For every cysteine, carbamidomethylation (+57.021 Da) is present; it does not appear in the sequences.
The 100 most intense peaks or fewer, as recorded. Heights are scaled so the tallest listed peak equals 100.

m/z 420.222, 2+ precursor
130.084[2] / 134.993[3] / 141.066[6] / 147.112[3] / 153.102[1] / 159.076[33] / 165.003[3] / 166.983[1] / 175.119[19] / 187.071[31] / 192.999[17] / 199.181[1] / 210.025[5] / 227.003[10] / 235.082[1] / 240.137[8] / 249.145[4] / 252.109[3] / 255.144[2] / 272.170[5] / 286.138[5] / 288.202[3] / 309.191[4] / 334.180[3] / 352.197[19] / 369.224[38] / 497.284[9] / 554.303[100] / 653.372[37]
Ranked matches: {"DAVGQPPR": 0.99}
PTMs: none
Bond coverage: 6 of 7
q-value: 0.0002
Protein match: SUN domain-containing protein 1 (SUN1, O94901)
Protein positions: 413-420
Precursor neutral mass: 838.429 Da
Residues whose order the peaks leave open: D1-A2
Peak assignments: [(175.119, "y1"), (272.170, "y2"), (369.224, "y3"), (497.284, "y4"), (249.145, "y4^2+"), (554.303, "y5"), (653.372, "y6"), (187.071, "b2"), (286.138, "b3"), (255.144, "y2-17"), (352.197, "y3-17"), (159.076, "a2")]

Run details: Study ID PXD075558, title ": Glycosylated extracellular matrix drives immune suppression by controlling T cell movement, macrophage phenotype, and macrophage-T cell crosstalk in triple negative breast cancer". Species sampled: Homo sapiens. Peptides were produced with trypsin as the protease. The mass spectrometer was Q Exactive.